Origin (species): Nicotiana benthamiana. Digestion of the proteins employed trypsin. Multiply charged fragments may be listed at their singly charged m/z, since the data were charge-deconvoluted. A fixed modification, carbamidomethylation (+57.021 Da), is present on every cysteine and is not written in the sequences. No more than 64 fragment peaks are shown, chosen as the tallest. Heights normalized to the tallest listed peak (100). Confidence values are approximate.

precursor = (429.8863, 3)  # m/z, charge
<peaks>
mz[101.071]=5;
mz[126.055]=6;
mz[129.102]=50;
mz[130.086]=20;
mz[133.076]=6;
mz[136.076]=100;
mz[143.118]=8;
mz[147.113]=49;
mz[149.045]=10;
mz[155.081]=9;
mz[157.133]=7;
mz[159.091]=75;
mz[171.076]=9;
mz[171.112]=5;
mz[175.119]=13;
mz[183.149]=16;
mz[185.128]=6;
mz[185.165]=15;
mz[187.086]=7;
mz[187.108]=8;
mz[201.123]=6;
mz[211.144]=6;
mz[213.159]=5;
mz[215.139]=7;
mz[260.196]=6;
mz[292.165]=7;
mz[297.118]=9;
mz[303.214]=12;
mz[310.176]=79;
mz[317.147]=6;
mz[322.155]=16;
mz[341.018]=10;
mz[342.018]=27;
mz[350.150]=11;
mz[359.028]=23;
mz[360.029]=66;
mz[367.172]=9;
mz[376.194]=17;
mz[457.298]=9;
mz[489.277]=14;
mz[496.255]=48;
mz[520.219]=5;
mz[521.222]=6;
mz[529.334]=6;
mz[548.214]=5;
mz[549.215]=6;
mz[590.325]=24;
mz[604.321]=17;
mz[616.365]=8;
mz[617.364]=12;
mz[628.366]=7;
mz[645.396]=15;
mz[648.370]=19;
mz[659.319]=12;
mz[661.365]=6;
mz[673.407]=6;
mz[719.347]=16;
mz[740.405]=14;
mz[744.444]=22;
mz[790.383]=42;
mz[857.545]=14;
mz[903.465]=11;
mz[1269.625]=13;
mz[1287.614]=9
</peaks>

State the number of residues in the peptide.
11 residues.

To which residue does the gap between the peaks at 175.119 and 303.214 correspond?
Subtraction gives 128.095, which matches the residue mass of lysine (K) (128.095).

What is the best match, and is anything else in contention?
  QANAIADWDKR [near certain, 99%]

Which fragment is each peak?
159.091: immonium W, 790.383: y6, 604.321: y4, 719.347: y5, 175.119: y1, 303.214: y2, 903.465: y7, 367.172: b4-H2O, 297.118: b3-NH3, 101.071: a1

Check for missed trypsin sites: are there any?
The sequence shows 1: after K10.